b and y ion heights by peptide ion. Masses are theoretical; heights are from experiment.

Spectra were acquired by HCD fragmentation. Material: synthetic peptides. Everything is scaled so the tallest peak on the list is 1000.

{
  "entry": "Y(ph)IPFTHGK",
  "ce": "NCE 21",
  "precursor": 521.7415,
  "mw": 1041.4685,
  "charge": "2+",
  "mzs": [147.11,343.68,357.12,400.23,442.24,589.31,686.36],
  "intensities": [10,220,240,20,20,30,1000],
  "label": ["y1","y6^2+","b2","y7^2+","y4","y5","y6"]
}

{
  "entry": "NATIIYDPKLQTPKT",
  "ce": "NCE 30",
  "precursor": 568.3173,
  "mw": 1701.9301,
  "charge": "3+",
  "mzs": [120.07,186.09,248.16,287.14,345.21,400.22,408.25,446.26,456.78,513.30,514.29,574.32,595.82,652.37,687.40,708.91,759.43,794.95,815.50,912.55,1027.58,1190.64,1303.73],
  "intensities": [30,290,40,110,210,40,30,70,1000,10,70,40,230,460,100,270,310,40,30,270,90,120,50],
  "label": ["y1","b2","y2","b3","y3","b4","y7^2+","y4","y8^2+","b5","y9^2+","y5","y10^2+","y11^2+","y6","y12^2+","y13^2+","y14^2+","y7","y8","y9","y10","y11"]
}

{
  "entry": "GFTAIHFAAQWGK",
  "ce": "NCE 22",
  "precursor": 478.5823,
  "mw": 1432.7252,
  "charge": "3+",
  "mzs": [205.10,306.14,314.17,390.21,404.21,472.74,529.28,564.80,589.31,615.32,660.35,807.41,944.47],
  "intensities": [100,20,10,20,20,90,120,170,40,1000,50,50,20],
  "label": ["b2","b3","b6^2+","y3","y7^2+","y8^2+","y9^2+","y10^2+","y5","y11^2+","y6","y7","y8"]
}

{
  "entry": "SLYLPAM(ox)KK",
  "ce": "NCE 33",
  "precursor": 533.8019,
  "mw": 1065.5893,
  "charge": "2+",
  "mzs": [147.11,201.12,275.21,295.67,352.21,364.19,422.24,433.74,477.27,490.29,493.28,590.33,703.42,866.48],
  "intensities": [50,330,40,100,20,330,50,40,20,10,40,1000,220,260],
  "label": ["y1","b2","y2","y5^2+","y6^2+","b3","y3","y7^2+","b4","y8^2+","y4","y5","y6","y7"]
}